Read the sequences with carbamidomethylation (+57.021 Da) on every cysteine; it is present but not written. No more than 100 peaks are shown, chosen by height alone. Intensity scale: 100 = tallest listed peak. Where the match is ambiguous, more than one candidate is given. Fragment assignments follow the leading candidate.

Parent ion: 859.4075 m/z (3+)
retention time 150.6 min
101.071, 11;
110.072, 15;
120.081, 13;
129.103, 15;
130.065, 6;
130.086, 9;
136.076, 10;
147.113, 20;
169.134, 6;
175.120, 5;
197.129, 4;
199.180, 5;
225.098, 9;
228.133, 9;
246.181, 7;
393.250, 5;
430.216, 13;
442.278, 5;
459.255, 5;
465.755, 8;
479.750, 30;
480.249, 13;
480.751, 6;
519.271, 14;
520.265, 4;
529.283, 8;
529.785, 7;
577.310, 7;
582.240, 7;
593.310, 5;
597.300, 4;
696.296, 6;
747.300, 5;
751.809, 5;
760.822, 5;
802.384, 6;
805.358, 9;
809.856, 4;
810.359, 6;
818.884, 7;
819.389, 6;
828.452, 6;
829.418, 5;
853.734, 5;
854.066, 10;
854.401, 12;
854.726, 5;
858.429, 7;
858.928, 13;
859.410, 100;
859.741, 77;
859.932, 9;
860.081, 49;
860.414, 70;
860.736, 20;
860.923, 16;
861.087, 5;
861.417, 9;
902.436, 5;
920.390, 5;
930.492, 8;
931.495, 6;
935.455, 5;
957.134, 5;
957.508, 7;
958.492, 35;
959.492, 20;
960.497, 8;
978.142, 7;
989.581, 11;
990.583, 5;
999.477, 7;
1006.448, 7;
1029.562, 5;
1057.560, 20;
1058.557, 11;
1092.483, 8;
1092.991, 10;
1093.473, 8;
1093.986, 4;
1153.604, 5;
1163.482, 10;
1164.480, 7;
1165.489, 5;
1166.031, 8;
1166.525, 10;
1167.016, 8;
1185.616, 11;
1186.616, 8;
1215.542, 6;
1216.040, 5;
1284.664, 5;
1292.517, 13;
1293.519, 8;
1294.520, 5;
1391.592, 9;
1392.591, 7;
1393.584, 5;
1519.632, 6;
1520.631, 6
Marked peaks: 147.11 -> y1+ +K, 246.18 -> y2+ +V, 393.25 -> y3+ +F, 197.13 -> y3++, 805.36 -> y6+ +HCD, 920.39 -> y7+ +N(deam), 1163.48 -> y9+ +NE, 582.24 -> y9++, 1292.52 -> y10+ +E, 1391.59 -> y11+ +V, 696.30 -> y11++, 1519.63 -> y12+ +Q, 809.86 -> y13++ +V, 519.27 -> b4+, 802.38 -> b6+ +PW, 430.22 -> b7++ +G, 958.49 -> b8+ +V, 479.75 -> b8++, 1057.56 -> b9+ +V, 529.28 -> b9++, 1185.62 -> b10+ +Q, 593.31 -> b10++, 1284.66 -> b11+ +V, 1092.48 -> b18++, 1166.03 -> b19++ +F, 1215.54 -> b20++ +V, 129.10 -> y1-H2O+, 130.09 -> y1-NH3+, 751.81 -> y12-NH3++, 930.49 -> a8+, 1029.56 -> a9+, 853.73 -> precursor-NH3+++, 859.41 -> precursor+++, 228.13 -> internal-VQ, 101.07 -> Imm-Q, 110.07 -> Imm-H, 120.08 -> Imm-F, 136.08 -> Imm-Y, 480.25 -> b8++ M+1, 480.75 -> b8++ M+2, 529.79 -> b9++ M+1, 810.36 -> y13++ M+1, 854.07 -> precursor-NH3+++ M+1, 854.40 -> precursor-NH3+++ M+2, 859.74 -> precursor+++ M+1, 860.08 -> precursor+++ M+2, 860.41 -> precursor+++ M+3, 931.50 -> a8+ M+1, 959.49 -> b8+ M+1, 960.50 -> b8+ M+2, 1058.56 -> b9+ M+1, 1092.99 -> b18++ M+1, 1164.48 -> y9+ M+1, 1165.49 -> y9+ M+2, 1166.53 -> b19++ M+1, 1186.62 -> b10+ M+1, 1216.04 -> b20++ M+1, 1293.52 -> y10+ M+1, 1294.52 -> y10+ M+2, 1392.59 -> y11+ M+1, 1393.58 -> y11+ M+2, 1520.63 -> y12+ M+1
Match: ARQYPWGVVQVENEN(deam)HCDFVK
Assignment confidence: firm
PTMs: deamidation on N15 | Molecular formula: C114H166N32O35S | Matched intensity: 76% | Observed mass: 2575.201 Da

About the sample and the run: The origin of the sample is Homo sapiens. Sample conditions: material: cells; extract: HLA class I bound peptides (immunoprecipitation); fraction: SCX fraction 3. Fragmentation type: HCD.